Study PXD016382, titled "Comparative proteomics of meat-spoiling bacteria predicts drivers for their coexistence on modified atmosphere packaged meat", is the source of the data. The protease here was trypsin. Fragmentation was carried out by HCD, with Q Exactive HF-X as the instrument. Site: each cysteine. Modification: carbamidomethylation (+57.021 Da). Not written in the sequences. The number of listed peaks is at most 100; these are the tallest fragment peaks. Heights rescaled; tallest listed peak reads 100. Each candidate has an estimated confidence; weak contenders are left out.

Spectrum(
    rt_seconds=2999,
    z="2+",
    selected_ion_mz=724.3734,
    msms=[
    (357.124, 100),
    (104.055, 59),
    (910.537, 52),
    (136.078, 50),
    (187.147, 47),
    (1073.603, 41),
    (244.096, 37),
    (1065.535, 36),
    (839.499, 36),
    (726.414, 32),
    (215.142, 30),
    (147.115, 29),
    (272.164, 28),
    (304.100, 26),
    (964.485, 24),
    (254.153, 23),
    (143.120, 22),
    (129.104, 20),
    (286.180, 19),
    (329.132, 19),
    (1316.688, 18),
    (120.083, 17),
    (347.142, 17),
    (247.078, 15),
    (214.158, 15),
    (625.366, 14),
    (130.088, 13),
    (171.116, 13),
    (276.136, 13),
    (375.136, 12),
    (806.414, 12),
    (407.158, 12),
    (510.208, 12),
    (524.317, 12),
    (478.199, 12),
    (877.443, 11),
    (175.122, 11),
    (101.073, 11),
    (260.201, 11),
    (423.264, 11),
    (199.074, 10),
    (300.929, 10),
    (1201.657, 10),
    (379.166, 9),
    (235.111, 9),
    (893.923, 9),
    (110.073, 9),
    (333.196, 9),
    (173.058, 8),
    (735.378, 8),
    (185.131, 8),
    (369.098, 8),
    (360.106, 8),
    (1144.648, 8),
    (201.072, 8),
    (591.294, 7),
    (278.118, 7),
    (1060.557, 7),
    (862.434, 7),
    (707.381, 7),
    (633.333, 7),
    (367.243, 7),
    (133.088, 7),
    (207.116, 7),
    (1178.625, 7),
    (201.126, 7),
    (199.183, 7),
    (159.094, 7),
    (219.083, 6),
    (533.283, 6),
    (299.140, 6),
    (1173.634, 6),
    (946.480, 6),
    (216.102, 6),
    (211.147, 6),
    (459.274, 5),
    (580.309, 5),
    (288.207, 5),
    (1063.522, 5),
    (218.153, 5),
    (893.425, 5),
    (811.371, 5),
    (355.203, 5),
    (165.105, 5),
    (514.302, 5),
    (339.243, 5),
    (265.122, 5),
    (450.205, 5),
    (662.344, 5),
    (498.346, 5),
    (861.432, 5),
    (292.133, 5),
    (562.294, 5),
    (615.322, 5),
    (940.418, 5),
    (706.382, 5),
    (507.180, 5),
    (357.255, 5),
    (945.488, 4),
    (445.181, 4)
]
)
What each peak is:
104.055  immonium M
129.104  y1-H2O
130.088  y1-NH3
136.078  immonium Y
147.115  y1
173.058  internal-N[+0.9840]G
185.131  internal-AL
187.147  internal-LT-CO
207.116  internal-AY-CO
215.142  internal-LT
219.083  a2
235.111  internal-AY
244.096  internal-N[+0.9840]GA
247.078  b2
260.201  y2
265.122  internal-TY
286.180  internal-ALT
292.133  internal-GAY
304.100  b3
347.142  a4
357.124  b4-H2O
375.136  b4
423.264  y3
524.317  y4
625.366  y5
726.414  y6
839.499  y7
910.537  y8
1073.603  y9
1144.648  y10
1201.657  y11
1316.688  y12
Shortlist:
* MN[+0.9840]GAYALTTTYIK | very high, 99%
Formula: C65H102N14O21S
Error: +17.8 ppm
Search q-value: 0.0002
Observed mass: 1446.732 Da
Residues the ladder does not order: none